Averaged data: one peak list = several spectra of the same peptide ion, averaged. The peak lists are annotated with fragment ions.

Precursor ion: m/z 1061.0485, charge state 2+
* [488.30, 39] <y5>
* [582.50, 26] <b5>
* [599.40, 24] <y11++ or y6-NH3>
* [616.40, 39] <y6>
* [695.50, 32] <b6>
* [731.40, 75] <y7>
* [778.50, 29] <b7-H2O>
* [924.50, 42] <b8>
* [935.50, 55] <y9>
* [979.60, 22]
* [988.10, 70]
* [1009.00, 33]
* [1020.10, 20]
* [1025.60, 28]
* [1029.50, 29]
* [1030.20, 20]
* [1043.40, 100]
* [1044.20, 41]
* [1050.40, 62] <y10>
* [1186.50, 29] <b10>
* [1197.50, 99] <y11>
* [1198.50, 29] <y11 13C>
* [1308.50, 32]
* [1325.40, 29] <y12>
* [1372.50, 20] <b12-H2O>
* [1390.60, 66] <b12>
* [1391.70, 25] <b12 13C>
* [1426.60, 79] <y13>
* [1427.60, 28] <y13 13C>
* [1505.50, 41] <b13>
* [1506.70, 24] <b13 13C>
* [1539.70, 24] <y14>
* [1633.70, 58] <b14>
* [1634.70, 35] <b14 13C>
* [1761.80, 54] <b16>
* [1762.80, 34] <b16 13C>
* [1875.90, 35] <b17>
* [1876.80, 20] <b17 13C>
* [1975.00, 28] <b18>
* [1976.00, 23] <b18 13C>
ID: ILIELLTQM(+15.99)DGFDQGANVK
Confidence in the match: confident, 99%
PTMs: oxidation on M9
Molecular formula: C93H153N23O31S
Share of listed intensity explained: 75%
Species: Schizosaccharomyces pombe
Stretches of unproven order: I1-L5, G11-F12, G15-A16

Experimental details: The material is from Schizosaccharomyces pombe. Acquired with CID fragmentation. Fragments were measured at unit resolution, so match them within 0.5 m/z.